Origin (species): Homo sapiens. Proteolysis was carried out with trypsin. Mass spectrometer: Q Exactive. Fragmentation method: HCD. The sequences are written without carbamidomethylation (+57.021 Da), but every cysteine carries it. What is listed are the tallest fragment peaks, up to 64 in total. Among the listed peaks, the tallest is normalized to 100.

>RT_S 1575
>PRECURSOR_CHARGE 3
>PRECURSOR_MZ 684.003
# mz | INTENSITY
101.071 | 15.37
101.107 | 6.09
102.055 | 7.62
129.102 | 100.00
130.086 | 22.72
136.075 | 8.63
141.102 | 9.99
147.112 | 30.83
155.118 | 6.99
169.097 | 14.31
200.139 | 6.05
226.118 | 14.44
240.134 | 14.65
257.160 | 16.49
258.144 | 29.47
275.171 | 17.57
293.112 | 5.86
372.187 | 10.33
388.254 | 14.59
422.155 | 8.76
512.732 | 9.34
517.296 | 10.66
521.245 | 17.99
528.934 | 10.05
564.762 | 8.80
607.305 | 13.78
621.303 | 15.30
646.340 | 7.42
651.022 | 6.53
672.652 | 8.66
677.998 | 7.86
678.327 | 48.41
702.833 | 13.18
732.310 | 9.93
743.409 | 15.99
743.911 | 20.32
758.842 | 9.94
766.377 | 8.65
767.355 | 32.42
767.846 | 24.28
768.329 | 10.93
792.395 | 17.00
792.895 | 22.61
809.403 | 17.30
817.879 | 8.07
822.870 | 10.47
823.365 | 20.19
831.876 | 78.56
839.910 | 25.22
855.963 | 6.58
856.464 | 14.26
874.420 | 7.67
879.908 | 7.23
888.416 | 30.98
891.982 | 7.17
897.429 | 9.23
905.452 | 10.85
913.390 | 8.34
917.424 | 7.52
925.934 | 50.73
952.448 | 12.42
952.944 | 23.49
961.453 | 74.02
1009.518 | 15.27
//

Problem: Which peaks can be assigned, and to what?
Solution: y1 +K at 147.112, y2 +Q at 275.171, y3 +L at 388.254, y4 +E at 517.296, y5 +E at 646.340, y6 +Y at 809.403, y8 +SI at 1009.518, y12(2+) at 766.377, y13(2+) +F at 839.910, y14(2+) +D at 897.429, y15(2+) +G at 925.934, y16(2+) +A at 961.453, b2 +KA at 200.139, b3 +G at 257.160, b4 +D at 372.187, b9(2+) at 521.245, b10(2+) +S at 564.762, b11(2+) +I at 621.303, b12(2+) +Y at 702.833, b13(2+) +E at 767.355, b14(2+) +E at 831.876, b15(2+) +L at 888.416, b16(2+) +Q at 952.448, y1-H2O at 129.102, y1-NH3 at 130.086, y2-NH3 at 258.144, y7-NH3 at 905.452, y15-NH3(2+) at 917.424, y16-NH3(2+) at 952.944, b3-NH3 at 240.134, b9-NH3(2+) at 512.732, b13-NH3(2+) at 758.842, b14-H2O(2+) at 822.870, b14-NH3(2+) at 823.365, b15-NH3(2+) at 879.908, a1 at 101.107, prec-H2O(3+) at 677.998, prec-NH3(3+) at 678.327, internal YE at 293.112, internal YEE at 422.155, Q immonium at 101.071, E immonium at 102.055, Y immonium at 136.075

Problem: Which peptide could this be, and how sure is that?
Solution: KAGDFHRNDSIYEELQK - almost certain

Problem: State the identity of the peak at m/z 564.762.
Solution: m/z 564.762 is due to b10(2+), that is, the first 10 residues (KAGDFHRNDS), charge 2+.

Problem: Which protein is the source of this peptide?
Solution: Bis(5'-adenosyl)-triphosphatase (FHIT, P49789), residues 103 to 119.